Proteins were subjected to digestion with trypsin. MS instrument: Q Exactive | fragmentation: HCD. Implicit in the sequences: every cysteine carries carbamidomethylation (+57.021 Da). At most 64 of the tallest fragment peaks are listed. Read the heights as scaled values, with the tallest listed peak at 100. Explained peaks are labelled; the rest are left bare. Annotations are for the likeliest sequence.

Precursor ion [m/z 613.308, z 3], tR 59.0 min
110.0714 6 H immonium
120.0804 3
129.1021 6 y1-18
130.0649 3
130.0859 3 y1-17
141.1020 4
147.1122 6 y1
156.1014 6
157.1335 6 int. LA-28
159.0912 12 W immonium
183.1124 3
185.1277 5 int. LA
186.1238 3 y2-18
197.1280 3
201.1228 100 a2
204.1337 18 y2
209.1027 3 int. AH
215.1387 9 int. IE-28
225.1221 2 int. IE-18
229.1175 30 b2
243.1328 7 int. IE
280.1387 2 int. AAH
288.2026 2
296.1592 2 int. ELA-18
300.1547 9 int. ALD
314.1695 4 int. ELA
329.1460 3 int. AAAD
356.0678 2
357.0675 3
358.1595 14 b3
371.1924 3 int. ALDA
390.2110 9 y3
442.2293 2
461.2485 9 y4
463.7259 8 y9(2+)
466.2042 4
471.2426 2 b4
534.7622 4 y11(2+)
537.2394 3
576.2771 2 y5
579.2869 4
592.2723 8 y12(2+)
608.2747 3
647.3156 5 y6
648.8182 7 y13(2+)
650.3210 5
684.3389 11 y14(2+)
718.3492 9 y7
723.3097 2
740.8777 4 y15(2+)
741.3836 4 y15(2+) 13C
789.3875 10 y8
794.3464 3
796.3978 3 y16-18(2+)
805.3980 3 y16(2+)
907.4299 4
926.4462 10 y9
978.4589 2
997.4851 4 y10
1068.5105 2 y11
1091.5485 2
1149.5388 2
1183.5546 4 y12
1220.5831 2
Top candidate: DIELALDAAHAAADAWGK
Confidence: secure
PTMs: none
Chemical formula: C81H124N22O27
Calculated monoisotopic mass: 1836.9006 Da
Explained intensity: 85%
Precursor neutral mass: 1836.902 Da
Residues whose order the peaks leave open: D1-I2